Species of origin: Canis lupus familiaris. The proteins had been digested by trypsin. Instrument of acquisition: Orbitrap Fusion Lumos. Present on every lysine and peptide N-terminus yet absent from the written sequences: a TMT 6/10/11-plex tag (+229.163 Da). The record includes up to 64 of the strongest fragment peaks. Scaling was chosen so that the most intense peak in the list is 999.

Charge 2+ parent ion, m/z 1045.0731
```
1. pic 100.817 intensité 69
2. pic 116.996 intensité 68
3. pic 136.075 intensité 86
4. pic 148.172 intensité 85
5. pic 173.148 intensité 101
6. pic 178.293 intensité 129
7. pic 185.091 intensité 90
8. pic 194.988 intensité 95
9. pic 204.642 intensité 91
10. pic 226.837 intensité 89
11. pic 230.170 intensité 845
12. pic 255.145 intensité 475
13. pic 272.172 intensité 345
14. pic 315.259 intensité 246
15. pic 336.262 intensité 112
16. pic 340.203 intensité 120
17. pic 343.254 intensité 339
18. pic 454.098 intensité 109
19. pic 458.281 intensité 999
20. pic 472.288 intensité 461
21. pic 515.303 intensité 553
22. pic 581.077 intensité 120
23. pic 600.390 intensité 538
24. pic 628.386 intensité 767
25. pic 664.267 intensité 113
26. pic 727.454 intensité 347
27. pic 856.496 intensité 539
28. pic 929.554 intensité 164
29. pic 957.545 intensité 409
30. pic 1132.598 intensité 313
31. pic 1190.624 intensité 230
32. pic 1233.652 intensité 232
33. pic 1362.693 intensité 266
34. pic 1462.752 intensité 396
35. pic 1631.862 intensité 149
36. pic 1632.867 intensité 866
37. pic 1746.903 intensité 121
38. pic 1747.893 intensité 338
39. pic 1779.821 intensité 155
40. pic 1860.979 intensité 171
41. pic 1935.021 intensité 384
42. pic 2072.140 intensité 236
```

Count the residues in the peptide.
It contains 17 residues.

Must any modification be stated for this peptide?
None.

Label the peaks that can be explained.
272.172 y2 | 472.288 y4 | 1132.598 y10 | 1233.652 y11 | 1362.693 y12 | 1631.862 y15 | 1746.903 y16 | 343.254 b1 | 458.281 b2 | 515.303 b3 | 628.386 b4 | 727.454 b5 | 856.496 b6 | 957.545 b7 | 255.145 y2-NH3 | 315.259 a1 | 600.390 a4 | 929.554 a7 | 136.075 imm Y | 230.170 cleaved tag

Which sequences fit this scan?
LDGLVETPTGYIESLPR
Estimated confidence: near certain